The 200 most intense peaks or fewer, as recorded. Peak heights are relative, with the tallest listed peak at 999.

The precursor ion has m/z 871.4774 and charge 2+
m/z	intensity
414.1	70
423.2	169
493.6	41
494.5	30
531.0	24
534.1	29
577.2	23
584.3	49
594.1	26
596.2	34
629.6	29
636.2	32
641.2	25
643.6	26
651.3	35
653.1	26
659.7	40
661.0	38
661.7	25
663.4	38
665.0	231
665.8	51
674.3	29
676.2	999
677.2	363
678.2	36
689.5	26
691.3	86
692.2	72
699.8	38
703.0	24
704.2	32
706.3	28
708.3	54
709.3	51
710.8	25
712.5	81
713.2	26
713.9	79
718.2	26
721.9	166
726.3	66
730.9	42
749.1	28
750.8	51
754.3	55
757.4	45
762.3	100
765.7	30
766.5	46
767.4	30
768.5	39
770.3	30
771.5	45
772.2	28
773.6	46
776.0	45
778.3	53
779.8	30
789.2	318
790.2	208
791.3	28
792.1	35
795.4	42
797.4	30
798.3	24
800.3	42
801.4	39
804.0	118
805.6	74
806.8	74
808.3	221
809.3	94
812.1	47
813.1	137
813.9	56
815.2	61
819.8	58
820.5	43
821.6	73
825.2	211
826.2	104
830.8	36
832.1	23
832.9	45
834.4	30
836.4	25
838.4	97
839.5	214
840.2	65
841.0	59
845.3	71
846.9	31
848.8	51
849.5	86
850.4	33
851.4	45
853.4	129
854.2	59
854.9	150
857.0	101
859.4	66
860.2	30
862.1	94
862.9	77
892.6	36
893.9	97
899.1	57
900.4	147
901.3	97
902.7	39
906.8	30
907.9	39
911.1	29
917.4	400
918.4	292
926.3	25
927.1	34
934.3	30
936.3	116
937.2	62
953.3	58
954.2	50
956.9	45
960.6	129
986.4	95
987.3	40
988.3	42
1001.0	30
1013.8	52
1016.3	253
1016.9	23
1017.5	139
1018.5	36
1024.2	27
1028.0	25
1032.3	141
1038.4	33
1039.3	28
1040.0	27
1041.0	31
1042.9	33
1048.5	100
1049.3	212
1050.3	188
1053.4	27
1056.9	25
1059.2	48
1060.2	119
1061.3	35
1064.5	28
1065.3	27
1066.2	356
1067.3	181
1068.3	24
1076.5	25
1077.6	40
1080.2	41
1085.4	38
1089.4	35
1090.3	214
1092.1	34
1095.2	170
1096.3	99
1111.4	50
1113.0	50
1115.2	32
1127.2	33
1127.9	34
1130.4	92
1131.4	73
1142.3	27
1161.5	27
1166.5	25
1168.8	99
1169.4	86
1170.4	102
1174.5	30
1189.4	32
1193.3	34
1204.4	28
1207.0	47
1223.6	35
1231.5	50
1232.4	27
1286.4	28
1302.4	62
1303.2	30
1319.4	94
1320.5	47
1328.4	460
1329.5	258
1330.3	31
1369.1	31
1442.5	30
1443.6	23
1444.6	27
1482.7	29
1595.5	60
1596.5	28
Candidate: IADNPTNVQLPGVYIK 99%
Modified residues: none; Formula: C79H128N20O24; Error: -0.5 ppm; Backbone bonds with an ion: 9 of 15; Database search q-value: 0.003; Cleavage: one end was not made by the enzyme
Fragment annotation:
y3 423.2
b6-18 594.1
y12^2+ 665.0
y6 676.2
y6 iso1 677.2
y13^2+ 721.9
y7 789.2
y7 iso1 790.2
b8-17 808.3
b8-17 iso1 809.3
b8 825.2
b8 iso1 826.2
y8-17 900.4
y8-17 iso1 901.3
y8 917.4
y8 iso1 918.4
b9-17 936.3
b9-17 iso1 937.2
b9 953.3
y9 1016.3
b10-18 1048.5
b10-17 1049.3
b10 1066.2
b10 iso1 1067.3
y10 1130.4
y10 iso1 1131.4
y11 1231.5
y11 iso1 1232.4
b13 1319.4
b13 iso1 1320.5
y12 1328.4
y12 iso1 1329.5

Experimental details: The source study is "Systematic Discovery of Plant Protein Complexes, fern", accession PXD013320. Source organism: Ceratopteris richardii. Sample conditions: run type: fraction series; material: frond extract; extract: native extract, size exclusion chromatography. Enzyme used for proteolysis: trypsin. Data were collected on Orbitrap Fusion. Fragment tolerance: 0.5 m/z.